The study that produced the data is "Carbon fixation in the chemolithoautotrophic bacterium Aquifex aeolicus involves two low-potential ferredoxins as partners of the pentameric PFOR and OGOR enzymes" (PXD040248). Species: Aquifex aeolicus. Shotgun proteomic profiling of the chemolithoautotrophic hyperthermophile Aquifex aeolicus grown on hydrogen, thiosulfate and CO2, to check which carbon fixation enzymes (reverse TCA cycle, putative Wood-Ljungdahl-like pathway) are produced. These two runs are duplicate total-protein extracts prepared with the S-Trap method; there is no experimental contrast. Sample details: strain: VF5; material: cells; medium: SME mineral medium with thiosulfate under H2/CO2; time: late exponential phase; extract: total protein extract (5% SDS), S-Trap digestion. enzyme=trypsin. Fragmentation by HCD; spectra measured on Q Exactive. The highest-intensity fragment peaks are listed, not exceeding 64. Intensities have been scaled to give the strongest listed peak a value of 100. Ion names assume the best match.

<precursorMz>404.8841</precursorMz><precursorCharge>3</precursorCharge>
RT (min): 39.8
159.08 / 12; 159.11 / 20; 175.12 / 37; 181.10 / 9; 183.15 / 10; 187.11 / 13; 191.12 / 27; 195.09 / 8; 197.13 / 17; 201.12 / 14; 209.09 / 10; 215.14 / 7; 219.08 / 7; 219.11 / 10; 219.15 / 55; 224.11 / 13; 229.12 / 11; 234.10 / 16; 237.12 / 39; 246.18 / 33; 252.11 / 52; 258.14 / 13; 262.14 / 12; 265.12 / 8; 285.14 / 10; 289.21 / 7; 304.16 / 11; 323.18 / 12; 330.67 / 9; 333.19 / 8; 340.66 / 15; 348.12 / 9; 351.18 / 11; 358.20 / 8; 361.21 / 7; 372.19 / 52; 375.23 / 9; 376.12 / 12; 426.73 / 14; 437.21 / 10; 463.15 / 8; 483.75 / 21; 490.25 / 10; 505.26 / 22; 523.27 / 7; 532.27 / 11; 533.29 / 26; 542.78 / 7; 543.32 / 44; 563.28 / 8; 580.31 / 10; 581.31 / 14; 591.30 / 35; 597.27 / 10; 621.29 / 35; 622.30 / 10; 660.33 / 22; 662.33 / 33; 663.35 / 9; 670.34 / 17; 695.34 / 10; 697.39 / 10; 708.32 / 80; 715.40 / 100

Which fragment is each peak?
- a2, 219.15
- internal GGH, 252.11
- y2-H2O, 258.14
- b3, 304.16
- internal VGGH, 351.18
- y7++, 358.20
- y8++, 426.73
- y10++, 483.75
- y5, 505.26
- y11++, 533.29
- y7-H2O, 697.39
- y7, 715.40

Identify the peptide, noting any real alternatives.
FVGGHPIAGTEK
Confidence in the match: 99%

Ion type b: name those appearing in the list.
b3.